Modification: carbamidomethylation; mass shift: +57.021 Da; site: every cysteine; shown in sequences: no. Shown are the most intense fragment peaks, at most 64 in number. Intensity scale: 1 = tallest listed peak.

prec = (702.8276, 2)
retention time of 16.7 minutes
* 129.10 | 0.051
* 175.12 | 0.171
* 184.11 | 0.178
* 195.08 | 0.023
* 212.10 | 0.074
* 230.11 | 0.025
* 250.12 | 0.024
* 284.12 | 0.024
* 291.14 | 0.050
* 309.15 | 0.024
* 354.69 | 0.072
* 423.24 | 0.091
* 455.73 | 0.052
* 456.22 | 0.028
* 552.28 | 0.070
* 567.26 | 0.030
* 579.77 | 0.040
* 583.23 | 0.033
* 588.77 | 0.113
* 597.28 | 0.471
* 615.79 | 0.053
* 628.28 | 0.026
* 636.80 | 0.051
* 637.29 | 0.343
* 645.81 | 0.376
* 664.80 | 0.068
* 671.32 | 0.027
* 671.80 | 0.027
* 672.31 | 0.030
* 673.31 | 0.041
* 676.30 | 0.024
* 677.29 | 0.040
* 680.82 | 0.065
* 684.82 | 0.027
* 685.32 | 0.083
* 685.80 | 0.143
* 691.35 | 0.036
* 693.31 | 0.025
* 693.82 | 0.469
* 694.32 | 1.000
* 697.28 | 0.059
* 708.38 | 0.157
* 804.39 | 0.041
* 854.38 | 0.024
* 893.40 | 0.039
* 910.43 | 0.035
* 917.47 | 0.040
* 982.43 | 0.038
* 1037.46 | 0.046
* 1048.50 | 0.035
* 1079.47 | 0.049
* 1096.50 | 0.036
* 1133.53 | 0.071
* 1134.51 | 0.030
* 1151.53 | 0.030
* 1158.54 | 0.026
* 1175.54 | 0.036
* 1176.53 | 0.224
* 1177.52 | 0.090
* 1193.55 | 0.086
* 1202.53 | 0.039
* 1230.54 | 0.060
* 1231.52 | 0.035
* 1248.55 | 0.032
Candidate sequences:
  NPPGESDRETFR | firm, 99%
Bonds covered: 8 of 11
Fragment matches: 175.12 -> y1, 184.11 -> a2, 195.08 -> b2-NH3, 212.10 -> b2, 284.12 -> PGE internal, 291.14 -> b3-H2O, 309.15 -> b3, 423.24 -> y3, 455.73 -> y7++, 552.28 -> y4, 583.23 -> PPGESD internal, 588.77 -> y10-NH3++, 597.28 -> y10++, 636.80 -> y11-H2O++, 637.29 -> y11-NH3++, 645.81 -> y11++, 691.35 -> y5-NH3, 693.82 -> p-H2O++, 694.32 -> p-NH3++, 697.28 -> b7, 708.38 -> y5, 893.40 -> y7-NH3, 910.43 -> y7, 982.43 -> b9, 1079.47 -> y9-NH3, 1096.50 -> y9, 1175.54 -> y10-H2O, 1176.53 -> y10-NH3, 1193.55 -> y10, 1202.53 -> a11, 1230.54 -> b11

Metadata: Recorded for this sample: run type: standard. Fragmentation was done with HCD. The sample consists of synthetic peptides.